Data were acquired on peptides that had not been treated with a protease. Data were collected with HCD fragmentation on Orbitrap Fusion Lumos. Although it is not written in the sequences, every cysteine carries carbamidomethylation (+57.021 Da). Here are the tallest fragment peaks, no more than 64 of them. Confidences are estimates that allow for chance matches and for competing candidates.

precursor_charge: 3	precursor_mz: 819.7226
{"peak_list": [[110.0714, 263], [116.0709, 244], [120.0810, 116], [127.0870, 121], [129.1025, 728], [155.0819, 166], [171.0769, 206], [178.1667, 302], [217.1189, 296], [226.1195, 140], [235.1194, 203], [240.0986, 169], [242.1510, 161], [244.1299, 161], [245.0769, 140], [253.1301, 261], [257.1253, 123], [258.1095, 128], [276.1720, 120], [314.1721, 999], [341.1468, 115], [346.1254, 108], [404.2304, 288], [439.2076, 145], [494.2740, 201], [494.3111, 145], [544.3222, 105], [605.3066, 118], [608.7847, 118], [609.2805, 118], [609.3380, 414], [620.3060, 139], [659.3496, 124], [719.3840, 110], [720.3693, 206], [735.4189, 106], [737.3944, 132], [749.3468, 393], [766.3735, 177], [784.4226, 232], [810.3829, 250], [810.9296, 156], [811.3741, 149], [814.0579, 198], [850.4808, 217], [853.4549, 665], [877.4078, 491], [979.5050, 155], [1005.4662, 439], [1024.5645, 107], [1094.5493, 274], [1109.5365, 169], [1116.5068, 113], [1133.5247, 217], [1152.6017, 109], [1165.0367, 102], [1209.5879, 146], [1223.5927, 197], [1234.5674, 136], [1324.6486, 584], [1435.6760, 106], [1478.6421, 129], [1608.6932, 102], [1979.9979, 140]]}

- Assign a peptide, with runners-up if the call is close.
  KFQSEEQQQTEDELQDKIHP, probability 99%

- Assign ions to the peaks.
  110.0714: Imm-H
116.0709: y1
120.0810: Imm-F
235.1194: y2-18
240.0986: internal EQ-18
242.1510: internal LQ
244.1299: internal DK
245.0769: internal ED
253.1301: y2
257.1253: internal QQ
258.1095: internal EQ
276.1720: b2
346.1254: internal SEE
404.2304: b3
439.2076: b7^2
494.2740: internal DKIH
494.3111: y4
608.7847: b10-18^2
609.2805: b10-17^2
609.3380: y5
620.3060: b5
719.3840: y6-18
720.3693: y6-17
737.3944: y6
749.3468: b6
850.4808: y7
877.4078: b7
1005.4662: b8
1094.5493: y9
1116.5068: b9-17
1133.5247: b9
1165.0367: y19^2
1223.5927: y10
1234.5674: b10
1324.6486: y11
1435.6760: y12-17
1478.6421: b12

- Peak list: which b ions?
  b2, b3, b5, b6, b7, b8, b9, b10 and b12.

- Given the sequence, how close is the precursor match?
  The mass error is +0.2 ppm, as the calculated m/z is 819.7225.

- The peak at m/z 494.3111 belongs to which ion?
  m/z 494.3111 corresponds to y4, i.e. the last 4 residues (KIHP), charge 1+.

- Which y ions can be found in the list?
  y1, y2, y4, y5, y6, y7, y9, y10, y11 and y19.